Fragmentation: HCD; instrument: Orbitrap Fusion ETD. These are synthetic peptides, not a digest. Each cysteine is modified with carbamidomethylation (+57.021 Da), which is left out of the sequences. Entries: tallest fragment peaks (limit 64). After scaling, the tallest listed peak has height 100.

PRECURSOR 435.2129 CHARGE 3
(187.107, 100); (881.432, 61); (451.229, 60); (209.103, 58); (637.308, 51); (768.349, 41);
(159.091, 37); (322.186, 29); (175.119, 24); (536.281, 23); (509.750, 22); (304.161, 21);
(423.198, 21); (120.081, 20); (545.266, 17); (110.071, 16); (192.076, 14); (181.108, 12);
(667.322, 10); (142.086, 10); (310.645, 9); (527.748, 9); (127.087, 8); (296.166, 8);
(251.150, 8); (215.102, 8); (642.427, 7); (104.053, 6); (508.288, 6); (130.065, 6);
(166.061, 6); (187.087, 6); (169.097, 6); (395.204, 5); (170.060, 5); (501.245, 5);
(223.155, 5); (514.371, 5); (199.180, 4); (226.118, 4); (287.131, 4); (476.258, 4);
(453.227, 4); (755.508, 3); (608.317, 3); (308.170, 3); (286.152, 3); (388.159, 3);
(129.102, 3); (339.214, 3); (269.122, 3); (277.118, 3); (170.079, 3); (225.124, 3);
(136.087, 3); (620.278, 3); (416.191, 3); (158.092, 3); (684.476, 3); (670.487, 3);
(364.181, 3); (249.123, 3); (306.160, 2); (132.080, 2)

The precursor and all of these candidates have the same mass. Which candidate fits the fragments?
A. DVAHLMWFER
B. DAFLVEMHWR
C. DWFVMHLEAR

A, which is DVAHLMWFER. For the b and y ions, the match counts are 13 for A, 2 for B and 1 for C.

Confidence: 99%
Annotated peaks: 187.107: a2; 881.432: y6; 451.229: y3; 209.103: int AH; 637.308: y4; 768.349: y5; 159.091: imm(W); 322.186: int AHL; 175.119: y1; 536.281: b5; 509.750: y7²⁺; 304.161: y2; 423.198: b4; 120.081: imm(F); 545.266: y8²⁺; 110.071: imm(H); 181.108: int AH-CO; 667.322: b6; 310.645: y4-NH3²⁺; 251.150: int HL; 215.102: b2; 104.053: imm(M); 508.288: a5; 395.204: a4; 223.155: int HL-CO; 226.118: y3²⁺; 287.131: y2-NH3; 453.227: int AHLM; 308.170: int VAH; 286.152: y2-H2O; 277.118: int FE; 620.278: y4-NH3; 158.092: y1-NH3; 249.123: int FE-CO